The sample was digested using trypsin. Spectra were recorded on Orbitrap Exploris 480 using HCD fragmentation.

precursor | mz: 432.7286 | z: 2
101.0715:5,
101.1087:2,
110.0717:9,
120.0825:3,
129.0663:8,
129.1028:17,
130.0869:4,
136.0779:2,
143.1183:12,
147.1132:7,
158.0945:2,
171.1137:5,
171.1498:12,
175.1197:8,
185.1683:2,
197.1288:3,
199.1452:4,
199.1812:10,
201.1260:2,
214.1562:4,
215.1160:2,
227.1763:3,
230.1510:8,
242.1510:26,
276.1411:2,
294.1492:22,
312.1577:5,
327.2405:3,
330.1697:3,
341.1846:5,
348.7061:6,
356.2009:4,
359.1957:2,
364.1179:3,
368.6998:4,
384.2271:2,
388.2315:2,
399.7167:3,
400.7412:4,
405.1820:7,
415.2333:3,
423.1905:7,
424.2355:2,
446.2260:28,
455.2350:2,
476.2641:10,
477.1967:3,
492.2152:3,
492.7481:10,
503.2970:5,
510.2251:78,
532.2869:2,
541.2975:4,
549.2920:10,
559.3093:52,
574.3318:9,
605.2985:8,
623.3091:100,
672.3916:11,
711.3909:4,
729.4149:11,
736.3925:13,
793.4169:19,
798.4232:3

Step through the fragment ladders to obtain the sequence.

The 2+ precursor at m/z 432.7286 corresponds to a neutral mass of 863.443 Da.

y series, C-terminal residue first, counted from water plus a proton (19.018):
y1 147.1132: +128.0954 = K
y2 294.1492: +147.0360 = M(+15.99)
y3 423.1905: +129.0413 = E
y4 510.2251: +87.0346 = S
y5 623.3091: +113.0840 = L/I
y6 736.3925: +113.0834 = L/I
y7 793.4169: +57.0244 = G
How far from the last y ion to MH+? 71.03 = A

b series, reading in from the N-terminus, initial value a proton (1.007):
b(n) 129.0663: +128.0590 = a gap (could be Q, or A + G, in either order)
b(n) 242.1510: +113.0847 = L/I

Spectrum assigned to AGILSEM(+15.99)K (calc. 863.442 Da). The steps do not tell L from I, so the letters chosen there are not shown by the ladders.

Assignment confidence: 0.90
Annotation:
mz,ion
147.1132,y1
294.1492,y2
423.1905,y3
510.2251,y4
623.3091,y5
312.1577,y5(2+)
736.3925,y6
368.6998,y6(2+)
793.4169,y7
129.0663,b2
242.1510,b3
129.1028,y1-H2O
130.0869,y1-NH3
230.1510,y2-CH4SO
276.1411,y2-H2O
359.1957,y3-CH4SO
405.1820,y3-H2O
446.2260,y4-CH4SO
492.2152,y4-H2O
559.3093,y5-CH4SO
605.2985,y5-H2O
672.3916,y6-CH4SO
729.4149,y7-CH4SO
101.0715,a2
214.1562,a3
143.1183,internal-GI-CO
171.1137,internal-GI
199.1812,internal-IL-CO
201.1260,internal-LS
227.1763,internal-IL
330.1697,internal-LSE
364.1179,internal-SEM(+15.99)
101.1087,K immonium
Probable second peptide in the scan: VVLGESHASLQR [z=3] - y1 175.1197, b2 199.1452, y4 503.2970, y5 574.3318, y6 711.3909, y7 798.4232